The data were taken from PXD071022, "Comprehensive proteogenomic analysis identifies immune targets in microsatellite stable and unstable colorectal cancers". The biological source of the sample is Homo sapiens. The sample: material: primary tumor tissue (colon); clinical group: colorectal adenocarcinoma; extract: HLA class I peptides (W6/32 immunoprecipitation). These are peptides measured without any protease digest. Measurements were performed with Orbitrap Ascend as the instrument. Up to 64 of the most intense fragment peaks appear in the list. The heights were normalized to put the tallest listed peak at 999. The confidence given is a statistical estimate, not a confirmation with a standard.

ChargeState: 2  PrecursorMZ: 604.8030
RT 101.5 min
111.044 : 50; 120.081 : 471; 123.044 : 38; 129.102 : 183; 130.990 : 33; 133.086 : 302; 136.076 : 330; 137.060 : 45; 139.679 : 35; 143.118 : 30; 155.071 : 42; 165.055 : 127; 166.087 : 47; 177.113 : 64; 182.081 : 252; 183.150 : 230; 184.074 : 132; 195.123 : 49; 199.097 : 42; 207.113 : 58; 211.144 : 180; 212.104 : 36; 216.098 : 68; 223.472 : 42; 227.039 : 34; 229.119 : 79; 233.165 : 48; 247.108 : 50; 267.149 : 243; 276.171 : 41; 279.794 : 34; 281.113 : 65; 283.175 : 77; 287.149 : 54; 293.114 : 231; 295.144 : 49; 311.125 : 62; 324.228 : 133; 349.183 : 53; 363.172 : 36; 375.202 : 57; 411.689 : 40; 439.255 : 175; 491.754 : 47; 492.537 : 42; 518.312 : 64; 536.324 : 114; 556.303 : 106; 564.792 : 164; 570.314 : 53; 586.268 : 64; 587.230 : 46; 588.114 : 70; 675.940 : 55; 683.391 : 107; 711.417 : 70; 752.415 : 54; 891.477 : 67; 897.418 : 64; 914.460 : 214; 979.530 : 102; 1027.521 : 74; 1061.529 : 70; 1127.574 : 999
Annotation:
m/z 182.081: y1
m/z 311.125: y2
m/z 914.460: y7
m/z 1061.529: y8
m/z 295.144: b2
m/z 536.324: b4
m/z 683.391: b5
m/z 1027.521: b8
m/z 293.114: y2-H2O
m/z 518.312: b4-H2O
m/z 752.415: b6-H2O
m/z 267.149: a2
m/z 120.081: imm F
m/z 136.076: imm Y
Candidate sequences:
1. FFKIFSQEY | almost certain, 99%
Monoisotopic mass: 1207.5914 Da
Protein match: Signal peptide peptidase (HM13, Q8TCT9)
Precursor neutral mass: 1207.591 Da